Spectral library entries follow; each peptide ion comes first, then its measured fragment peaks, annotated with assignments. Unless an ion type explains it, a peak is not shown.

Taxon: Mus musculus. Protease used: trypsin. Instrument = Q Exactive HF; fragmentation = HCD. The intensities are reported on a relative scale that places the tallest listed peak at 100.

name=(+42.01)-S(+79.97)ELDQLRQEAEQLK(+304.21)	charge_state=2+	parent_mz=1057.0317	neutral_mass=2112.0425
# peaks
- 241.082 [47%] = b(2)-H3PO4+
- 244.093 [8%] = int. DQ
- 305.215 [27%] = cleaved tag
- 354.166 [28%] = b(3)-H3PO4+
- 451.320 [100%] = y(1)+
- 469.193 [35%] = b(4)-H3PO4+
- 486.220 [14%] = int. ELDQ
- 564.405 [34%] = y(2)+
- 597.252 [32%] = b(5)-H3PO4+
- 675.437 [11%] = y(3)-NH3+
- 692.463 [21%] = y(3)+
- 710.336 [21%] = b(6)-H3PO4+
- 764.942 [8%] = y(10)-H2O++
- 765.438 [13%] = y(10)-NH3++
- 773.949 [52%] = y(10)++
- 821.507 [12%] = y(4)+
- 866.438 [23%] = b(7)-H3PO4+
- 888.005 [11%] = y(12)++
- 892.543 [18%] = y(5)+
- 994.494 [8%] = b(8)-H3PO4+
- 1008.042 [75%] = p-H3PO4++
- 1021.586 [11%] = y(6)+
- 1123.540 [28%] = b(9)-H3PO4+
- 1194.579 [9%] = b(10)-H3PO4+
- 1288.722 [9%] = y(8)-NH3+
- 1323.620 [29%] = b(11)-H3PO4+
- 1451.679 [15%] = b(12)-H3PO4+
- 1564.762 [17%] = b(13)-H3PO4+
$$$$
Match probability: 0.99